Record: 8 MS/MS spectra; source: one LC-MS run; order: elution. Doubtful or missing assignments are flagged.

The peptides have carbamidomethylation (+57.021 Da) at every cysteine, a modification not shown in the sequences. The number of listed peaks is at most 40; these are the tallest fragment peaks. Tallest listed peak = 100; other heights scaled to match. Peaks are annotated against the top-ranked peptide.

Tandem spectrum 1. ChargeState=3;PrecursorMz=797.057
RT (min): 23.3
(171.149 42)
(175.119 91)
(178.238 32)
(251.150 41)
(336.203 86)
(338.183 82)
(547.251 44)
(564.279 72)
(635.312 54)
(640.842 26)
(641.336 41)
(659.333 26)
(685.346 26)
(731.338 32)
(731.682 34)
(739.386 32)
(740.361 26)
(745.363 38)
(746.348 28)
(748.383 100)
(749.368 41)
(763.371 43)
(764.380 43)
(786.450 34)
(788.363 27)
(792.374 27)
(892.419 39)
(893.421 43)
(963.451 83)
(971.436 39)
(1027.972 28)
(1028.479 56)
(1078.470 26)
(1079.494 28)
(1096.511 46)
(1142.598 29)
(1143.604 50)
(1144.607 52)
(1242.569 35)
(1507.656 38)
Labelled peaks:
- 171.149: a2
- 175.119: y1
- 251.150: internal HL
- 336.203: b3
- 338.183: y2
- 547.251: y4-NH3
- 564.279: y4
- 635.312: y5
- 740.361: b13-H2O^2
- 745.363: y6-H2O
- 746.348: y6-NH3
- 749.368: b13^2
- 763.371: y6
- 892.419: y7
- 893.421: y7 iso1
- 963.451: y8
- 1078.470: y9
Top candidate: VVHLYRN[+0.9840]GKDQDAEQAPEYR (high, 85%)

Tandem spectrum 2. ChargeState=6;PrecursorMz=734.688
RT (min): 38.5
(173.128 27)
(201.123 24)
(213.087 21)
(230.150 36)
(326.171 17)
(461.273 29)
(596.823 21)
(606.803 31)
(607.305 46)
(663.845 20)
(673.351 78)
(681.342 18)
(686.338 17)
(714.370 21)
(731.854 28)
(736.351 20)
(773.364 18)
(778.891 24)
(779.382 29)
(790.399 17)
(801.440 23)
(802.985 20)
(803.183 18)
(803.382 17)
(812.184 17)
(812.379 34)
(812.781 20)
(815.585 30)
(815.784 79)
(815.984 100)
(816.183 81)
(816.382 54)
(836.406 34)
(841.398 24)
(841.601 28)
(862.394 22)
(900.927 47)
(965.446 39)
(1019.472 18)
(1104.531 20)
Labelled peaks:
- 173.128: a2
- 201.123: b2
- 461.273: y4
- 673.351: y6
- 681.342: y12-NH3^2
- 801.440: y7
Top candidate: VTKPDLVHQEAVDKEESYESSGEHESLTM[+15.9949]ESLKPDEGKK selected as M+1 (low, 55%)

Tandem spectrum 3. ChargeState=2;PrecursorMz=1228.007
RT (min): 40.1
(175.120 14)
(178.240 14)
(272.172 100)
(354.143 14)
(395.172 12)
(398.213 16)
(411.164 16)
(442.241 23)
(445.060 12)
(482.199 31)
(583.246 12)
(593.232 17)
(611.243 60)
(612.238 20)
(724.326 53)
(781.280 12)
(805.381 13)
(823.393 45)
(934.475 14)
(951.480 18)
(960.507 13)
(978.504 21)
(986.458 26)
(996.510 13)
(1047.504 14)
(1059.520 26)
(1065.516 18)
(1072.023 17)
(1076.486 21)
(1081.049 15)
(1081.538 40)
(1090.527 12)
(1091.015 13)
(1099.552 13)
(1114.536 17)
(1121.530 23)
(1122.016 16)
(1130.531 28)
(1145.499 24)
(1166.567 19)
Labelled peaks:
- 175.120: y1
- 272.172: y2
- 354.143: b3
- 411.164: b4
- 442.241: y4-H3PO4
- 482.199: b5
- 583.246: a6
- 593.232: b6-H2O
- 611.243: b6
- 724.326: b7
- 781.280: y7-H3PO4
- 805.381: b8-H2O
- 823.393: b8
- 986.458: b9
- 1076.486: y10-H3PO4
Top candidate: TDHGAEIVYKS[+79.9663]PVVS[+79.9663]GDTS[+79.9663]PR (high, 95%)

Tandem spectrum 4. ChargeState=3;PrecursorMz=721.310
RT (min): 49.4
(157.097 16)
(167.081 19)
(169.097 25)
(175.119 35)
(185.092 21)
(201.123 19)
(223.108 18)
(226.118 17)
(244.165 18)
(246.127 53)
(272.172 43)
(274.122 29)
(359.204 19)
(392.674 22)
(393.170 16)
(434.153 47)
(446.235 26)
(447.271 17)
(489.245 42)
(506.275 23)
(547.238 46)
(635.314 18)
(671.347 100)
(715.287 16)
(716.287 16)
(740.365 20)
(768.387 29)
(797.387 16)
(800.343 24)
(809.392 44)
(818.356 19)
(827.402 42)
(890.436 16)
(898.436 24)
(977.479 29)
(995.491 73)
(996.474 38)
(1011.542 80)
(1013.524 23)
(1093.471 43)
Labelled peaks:
- 157.097: internal PS-CO
- 167.081: internal PS-H2O
- 169.097: internal PA
- 175.119: y1
- 185.092: internal PS
- 201.123: internal SL
- 226.118: internal PQ
- 246.127: a2
- 272.172: y2
- 274.122: b2
- 359.204: y3
- 434.153: b3
- 446.235: y4
- 547.238: y10^2
- 671.347: y6
- 740.365: y7-H3PO4
- 800.343: b7-H2O
- 818.356: b7
- 827.402: y8-H3PO4
- 898.436: y9-H3PO4
- 995.491: y10-H3PO4
- 1093.471: y10
Top candidate: CICPSLSYSPASS[+79.9663]PQSSPR selected as M+1 (very high, 98%)

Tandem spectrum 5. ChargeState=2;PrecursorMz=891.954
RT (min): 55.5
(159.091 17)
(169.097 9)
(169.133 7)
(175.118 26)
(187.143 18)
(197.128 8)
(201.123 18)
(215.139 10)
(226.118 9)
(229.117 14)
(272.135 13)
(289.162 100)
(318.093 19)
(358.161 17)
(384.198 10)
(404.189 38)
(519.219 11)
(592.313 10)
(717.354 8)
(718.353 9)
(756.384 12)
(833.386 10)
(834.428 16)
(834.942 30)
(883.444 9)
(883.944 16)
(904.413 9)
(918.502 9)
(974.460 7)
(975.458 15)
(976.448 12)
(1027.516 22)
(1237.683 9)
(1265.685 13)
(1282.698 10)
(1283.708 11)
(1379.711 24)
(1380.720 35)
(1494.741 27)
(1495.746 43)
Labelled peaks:
- 175.118: y1
- 201.123: a2
- 229.117: b2
- 272.135: y2-NH3
- 289.162: y2
- 358.161: b3
- 404.189: y3
- 519.219: y4
- 592.313: y10^2
- 756.384: b6
- 834.428: y14^2
- 883.444: parent-NH3^2
- 883.944: parent-NH3^2 iso1
- 1027.516: y9
- 1379.711: b12
- 1380.720: b12 iso1
- 1494.741: b13
- 1495.746: b13 iso1
Top candidate: DLEIERPILGQN[+0.9840]DNR (very high, 99%)

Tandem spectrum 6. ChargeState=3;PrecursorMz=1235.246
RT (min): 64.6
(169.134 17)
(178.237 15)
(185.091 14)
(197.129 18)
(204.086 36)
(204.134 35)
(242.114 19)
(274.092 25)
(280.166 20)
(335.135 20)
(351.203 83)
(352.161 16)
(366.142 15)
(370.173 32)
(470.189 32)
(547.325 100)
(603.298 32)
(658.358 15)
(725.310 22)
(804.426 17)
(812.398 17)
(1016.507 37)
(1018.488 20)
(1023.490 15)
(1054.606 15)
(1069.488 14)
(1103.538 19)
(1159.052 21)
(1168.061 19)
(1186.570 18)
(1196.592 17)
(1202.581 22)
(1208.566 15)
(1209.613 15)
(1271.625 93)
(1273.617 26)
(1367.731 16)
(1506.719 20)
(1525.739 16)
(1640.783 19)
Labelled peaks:
- 169.134: internal PV-CO
- 185.091: internal SP
- 197.129: internal PV
- 204.134: y2
- 242.114: internal GSP
- 351.203: y3
- 370.173: internal PGSQ
- 470.189: internal PDEQ
- 547.325: y5
- 658.358: y6-NH3
- 804.426: y7
- 1016.507: y9
- 1103.538: b22-H3PO4^2
- 1271.625: y12
- 1525.739: y15-H2O
- 1640.783: y16
Top candidate: EGS[+79.9663]PLKEESLAREDSPLGSPGSQPGTPDEQPVFGK selected as M+1 (very low, 20%); or EGSPLKEESLAREDS[+79.9663]PLGSPGSQPGTPDEQPVFGK selected as M+1 (very low, 15%); or EGSPLKEESLAREDSPLGS[+79.9663]PGSQPGTPDEQPVFGK selected as M+1 (very low, 10%)

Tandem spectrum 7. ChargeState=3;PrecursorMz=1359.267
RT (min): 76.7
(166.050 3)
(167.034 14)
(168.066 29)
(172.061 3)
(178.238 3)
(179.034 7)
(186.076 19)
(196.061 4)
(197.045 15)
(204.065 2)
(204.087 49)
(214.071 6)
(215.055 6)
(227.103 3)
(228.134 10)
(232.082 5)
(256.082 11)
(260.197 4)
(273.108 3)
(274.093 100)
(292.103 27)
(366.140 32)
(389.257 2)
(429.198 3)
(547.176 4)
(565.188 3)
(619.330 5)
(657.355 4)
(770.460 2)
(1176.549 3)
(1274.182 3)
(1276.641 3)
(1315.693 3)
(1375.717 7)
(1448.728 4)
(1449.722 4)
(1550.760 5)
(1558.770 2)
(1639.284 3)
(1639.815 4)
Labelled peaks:
- 260.197: y2
- 657.355: y6
- 1449.722: y13
- 1550.760: y14
Top candidate: AS[+79.9663]APEKLSDGEYIS[+79.9663]DGEEGEDAITGDTDKYLGPQDLK selected as M+2 (very low, 20%); or AS[+79.9663]APEKLS[+79.9663]DGEYISDGEEGEDAITGDTDKYLGPQDLK selected as M+2 (very low, 15%); or ASAPEKLS[+79.9663]DGEYIS[+79.9663]DGEEGEDAITGDTDKYLGPQDLK selected as M+2 (very low, 10%)

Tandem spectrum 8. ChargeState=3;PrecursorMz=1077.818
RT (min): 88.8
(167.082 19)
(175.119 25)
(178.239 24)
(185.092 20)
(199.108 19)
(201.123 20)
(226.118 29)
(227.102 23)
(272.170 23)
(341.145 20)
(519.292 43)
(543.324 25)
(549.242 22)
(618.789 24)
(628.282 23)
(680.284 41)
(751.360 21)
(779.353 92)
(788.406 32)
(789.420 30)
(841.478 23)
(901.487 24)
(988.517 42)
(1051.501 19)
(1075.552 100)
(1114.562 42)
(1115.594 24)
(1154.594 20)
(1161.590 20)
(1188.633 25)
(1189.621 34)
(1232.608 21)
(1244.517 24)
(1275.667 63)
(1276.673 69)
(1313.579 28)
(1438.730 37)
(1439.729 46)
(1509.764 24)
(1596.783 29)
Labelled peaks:
- 167.082: internal PS-H2O
- 175.119: y1
- 185.092: internal PS
- 199.108: internal PT
- 201.123: internal SL
- 272.170: y2
- 543.324: y5
- 549.242: b6
- 680.284: b7
- 779.353: b8
- 788.406: y7
- 901.487: y8
- 988.517: y9
- 1075.552: y10
- 1188.633: y11
- 1275.667: y12
- 1276.673: y12 iso1
- 1438.730: y13
- 1439.729: y13 iso1
- 1509.764: y14
- 1596.783: y15
Top candidate: GPDHAAMVPSSS[+79.9663]PTSMSAYSLSSLNMGTLPR selected as M+2 (low, 55%); or GPDHAAMVPSS[+79.9663]SPTSMSAYSLSSLNMGTLPR selected as M+2 (very low, 15%); or GPDHAAMVPS[+79.9663]SSPTSMSAYSLSSLNMGTLPR selected as M+2 (very low, 15%); or GPDHAAMVPSSSPT[+79.9663]SMSAYSLSSLNMGTLPR selected as M+2 (very low, 5%)

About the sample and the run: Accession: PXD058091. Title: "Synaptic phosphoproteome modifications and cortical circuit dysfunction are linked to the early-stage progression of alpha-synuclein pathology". The specimen is from Mus musculus. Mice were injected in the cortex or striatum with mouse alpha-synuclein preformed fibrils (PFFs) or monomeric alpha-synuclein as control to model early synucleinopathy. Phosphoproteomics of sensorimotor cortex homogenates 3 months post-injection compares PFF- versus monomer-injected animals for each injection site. Experimental condition: strain: C57; material: sensorimotor cortex homogenate; treatment: alpha-synuclein preformed fibrils; time: 3 months post-injection; extract: phosphopeptide enrichment (PolyMAC). Enzymatic digestion was performed using trypsin. Mass spectrometer Orbitrap Fusion Lumos, fragmentation HCD.